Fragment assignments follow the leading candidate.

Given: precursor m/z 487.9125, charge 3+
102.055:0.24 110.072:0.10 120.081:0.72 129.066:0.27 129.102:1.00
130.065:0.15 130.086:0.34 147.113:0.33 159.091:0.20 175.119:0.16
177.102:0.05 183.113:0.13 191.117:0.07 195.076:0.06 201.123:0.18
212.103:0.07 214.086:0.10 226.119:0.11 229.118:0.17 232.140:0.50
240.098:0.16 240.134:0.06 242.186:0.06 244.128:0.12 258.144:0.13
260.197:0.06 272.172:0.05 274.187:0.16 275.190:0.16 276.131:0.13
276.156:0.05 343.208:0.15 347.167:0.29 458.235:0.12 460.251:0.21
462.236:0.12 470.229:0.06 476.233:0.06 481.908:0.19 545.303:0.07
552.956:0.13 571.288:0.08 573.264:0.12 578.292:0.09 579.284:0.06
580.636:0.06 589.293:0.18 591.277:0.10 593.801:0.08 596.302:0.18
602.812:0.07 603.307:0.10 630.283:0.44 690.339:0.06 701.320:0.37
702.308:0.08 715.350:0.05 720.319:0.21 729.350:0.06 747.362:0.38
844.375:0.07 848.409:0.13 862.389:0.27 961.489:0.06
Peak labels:
| m/z | ion |
|---|---|
| 102.055 | a1 |
| 129.102 | y1-18 |
| 130.086 | y1-17 |
| 147.113 | y1 |
| 159.091 | immonium W |
| 240.098 | b2-18 |
| 258.144 | y2-18 |
| 276.156 | y2 |
| 462.236 | y3 |
| 481.908 | precursor-18^3 |
| 545.303 | y8^2 |
| 573.264 | y4-18 |
| 591.277 | y4 |
| 593.801 | b9^2 |
| 596.302 | b5-18 |
| 602.812 | y9^2 |
| 702.308 | y5-18 |
| 720.319 | y5 |
| 848.409 | y6 |
| 961.489 | y7 |
Likeliest peptide: EQDKLKEEWEK (0.99)
Formula: C64H100N16O23
Monoisotopic mass: 1460.7147 Da
Cleavages seen: 9 of 10
From protein: LIM and calponin homology domains-containing protein 1 (LIMCH1, Q9UPQ0)
Taxon: Homo sapiens

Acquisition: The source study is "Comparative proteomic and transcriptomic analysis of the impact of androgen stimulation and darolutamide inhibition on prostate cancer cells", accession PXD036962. This one is from Homo sapiens. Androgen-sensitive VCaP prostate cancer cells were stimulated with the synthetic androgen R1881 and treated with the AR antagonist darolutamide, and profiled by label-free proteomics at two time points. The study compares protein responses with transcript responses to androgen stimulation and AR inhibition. Conditions of this sample: strain: VCaP; material: prostate cancer cell line. Enzyme used for proteolysis: trypsin. Note that the data were acquired on Q Exactive Plus with HCD fragmentation.